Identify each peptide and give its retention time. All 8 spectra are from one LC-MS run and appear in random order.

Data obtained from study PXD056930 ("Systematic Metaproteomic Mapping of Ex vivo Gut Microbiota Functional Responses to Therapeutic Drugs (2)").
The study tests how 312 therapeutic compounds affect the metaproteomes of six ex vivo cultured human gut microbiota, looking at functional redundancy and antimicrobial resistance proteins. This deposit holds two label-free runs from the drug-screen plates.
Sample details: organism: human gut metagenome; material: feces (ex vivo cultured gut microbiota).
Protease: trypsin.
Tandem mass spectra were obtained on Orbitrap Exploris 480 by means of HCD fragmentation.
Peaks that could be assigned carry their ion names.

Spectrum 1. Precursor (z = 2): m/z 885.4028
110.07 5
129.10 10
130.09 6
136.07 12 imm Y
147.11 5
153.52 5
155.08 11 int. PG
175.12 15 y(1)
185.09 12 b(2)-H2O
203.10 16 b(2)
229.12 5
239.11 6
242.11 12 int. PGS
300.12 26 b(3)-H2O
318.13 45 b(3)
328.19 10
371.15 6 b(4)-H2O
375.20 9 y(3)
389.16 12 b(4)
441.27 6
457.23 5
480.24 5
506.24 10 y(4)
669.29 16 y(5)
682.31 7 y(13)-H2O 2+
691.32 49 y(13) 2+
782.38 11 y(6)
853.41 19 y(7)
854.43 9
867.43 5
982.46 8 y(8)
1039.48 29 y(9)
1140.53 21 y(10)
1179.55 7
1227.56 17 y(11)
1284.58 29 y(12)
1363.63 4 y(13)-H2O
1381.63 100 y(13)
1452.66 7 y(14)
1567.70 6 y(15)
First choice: TTDAPGSTGEALYMAER
Match confidence: firm, 99%
Eluted at 29.8 min

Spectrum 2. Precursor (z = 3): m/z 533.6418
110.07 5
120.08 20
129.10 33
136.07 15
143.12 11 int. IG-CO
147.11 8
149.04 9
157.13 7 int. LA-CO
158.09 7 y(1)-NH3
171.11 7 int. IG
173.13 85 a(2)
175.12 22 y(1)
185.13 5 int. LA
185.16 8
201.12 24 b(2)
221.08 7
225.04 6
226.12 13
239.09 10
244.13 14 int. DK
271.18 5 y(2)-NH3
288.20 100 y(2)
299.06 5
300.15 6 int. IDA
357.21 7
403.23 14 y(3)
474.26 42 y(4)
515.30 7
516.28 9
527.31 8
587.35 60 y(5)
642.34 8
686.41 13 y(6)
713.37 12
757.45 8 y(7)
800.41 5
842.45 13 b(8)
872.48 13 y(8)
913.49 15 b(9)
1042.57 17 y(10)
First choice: TVDKIGIDAVLADLR
Match confidence: firm, 99%
Eluted at 50.2 min

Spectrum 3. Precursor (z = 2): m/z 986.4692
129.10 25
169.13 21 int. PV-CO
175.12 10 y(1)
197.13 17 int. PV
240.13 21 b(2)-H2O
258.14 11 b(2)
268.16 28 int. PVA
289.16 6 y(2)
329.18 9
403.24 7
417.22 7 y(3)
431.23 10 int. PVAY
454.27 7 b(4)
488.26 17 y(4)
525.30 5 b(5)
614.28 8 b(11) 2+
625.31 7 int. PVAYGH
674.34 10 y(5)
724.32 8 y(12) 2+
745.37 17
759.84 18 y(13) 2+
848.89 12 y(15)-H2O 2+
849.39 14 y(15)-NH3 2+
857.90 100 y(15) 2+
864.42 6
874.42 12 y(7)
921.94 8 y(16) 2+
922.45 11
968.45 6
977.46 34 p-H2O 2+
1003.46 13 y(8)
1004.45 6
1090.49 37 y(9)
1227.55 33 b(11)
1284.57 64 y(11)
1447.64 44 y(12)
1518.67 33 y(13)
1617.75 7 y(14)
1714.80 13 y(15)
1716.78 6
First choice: EKPVAYGHSEEAWAQNR
Match confidence: firm, 99%
Eluted at 20.5 min

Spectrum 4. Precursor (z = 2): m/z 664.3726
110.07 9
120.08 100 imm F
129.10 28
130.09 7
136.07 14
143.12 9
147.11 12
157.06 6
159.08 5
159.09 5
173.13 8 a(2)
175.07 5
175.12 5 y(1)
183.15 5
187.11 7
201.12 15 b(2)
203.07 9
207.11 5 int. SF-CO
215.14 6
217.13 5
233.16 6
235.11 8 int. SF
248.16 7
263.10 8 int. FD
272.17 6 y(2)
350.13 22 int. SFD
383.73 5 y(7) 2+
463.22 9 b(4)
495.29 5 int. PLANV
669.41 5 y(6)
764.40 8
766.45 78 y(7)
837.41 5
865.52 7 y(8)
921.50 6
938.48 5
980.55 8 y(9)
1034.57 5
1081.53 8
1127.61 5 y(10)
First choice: LSFDVPLANVPR
Match confidence: firm, 99%
Eluted at 44.0 min

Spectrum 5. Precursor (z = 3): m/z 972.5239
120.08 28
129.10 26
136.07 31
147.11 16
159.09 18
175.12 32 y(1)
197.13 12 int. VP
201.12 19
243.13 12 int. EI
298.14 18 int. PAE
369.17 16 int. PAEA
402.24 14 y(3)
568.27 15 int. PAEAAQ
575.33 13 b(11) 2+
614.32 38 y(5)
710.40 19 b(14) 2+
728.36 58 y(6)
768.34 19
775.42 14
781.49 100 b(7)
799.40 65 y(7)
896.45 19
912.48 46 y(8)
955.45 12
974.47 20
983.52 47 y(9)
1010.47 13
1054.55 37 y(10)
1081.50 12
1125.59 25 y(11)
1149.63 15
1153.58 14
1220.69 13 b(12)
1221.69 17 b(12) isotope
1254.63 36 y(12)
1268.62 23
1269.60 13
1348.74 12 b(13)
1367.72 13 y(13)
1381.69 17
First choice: LRGEILVPAEAAQAEIEAAALANPDVQR
Match confidence: firm, 99%
Eluted at 52.1 min

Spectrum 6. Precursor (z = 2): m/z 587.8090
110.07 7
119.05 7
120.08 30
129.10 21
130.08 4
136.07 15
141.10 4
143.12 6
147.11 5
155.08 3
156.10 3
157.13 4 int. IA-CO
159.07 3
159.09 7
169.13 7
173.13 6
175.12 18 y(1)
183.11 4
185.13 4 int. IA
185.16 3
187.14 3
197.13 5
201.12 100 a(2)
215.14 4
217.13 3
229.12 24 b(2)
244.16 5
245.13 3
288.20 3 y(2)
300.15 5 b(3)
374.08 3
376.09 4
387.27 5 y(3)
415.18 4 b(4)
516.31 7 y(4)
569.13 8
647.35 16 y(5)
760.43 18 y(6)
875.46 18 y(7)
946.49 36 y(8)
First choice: DIADLMEVLR
Match confidence: firm, 99%
Eluted at 54.7 min

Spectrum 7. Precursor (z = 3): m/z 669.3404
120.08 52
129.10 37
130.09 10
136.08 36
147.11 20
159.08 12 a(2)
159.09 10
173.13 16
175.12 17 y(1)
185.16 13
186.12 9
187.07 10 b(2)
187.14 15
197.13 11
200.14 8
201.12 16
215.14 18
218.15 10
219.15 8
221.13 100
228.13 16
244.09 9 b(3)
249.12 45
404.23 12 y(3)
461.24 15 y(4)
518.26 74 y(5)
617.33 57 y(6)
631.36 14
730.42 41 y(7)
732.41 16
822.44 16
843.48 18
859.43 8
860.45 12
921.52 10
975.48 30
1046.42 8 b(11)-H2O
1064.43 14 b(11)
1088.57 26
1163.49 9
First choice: DAGTSTSDITDVILVGGQTR
Match confidence: firm, 99%
Eluted at 41.6 min

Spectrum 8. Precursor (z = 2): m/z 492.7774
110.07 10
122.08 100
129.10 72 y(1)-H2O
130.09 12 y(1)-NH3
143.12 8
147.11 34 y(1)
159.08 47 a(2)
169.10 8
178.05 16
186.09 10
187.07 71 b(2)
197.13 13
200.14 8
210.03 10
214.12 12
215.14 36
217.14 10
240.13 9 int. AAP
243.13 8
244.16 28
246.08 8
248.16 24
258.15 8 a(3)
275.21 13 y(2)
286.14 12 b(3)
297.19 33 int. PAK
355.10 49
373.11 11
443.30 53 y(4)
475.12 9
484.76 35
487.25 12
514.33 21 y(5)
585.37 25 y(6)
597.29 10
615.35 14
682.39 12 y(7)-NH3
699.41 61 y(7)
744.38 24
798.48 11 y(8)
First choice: DAVNAAPAKK
Match confidence: firm, 99%
Eluted at 4.8 min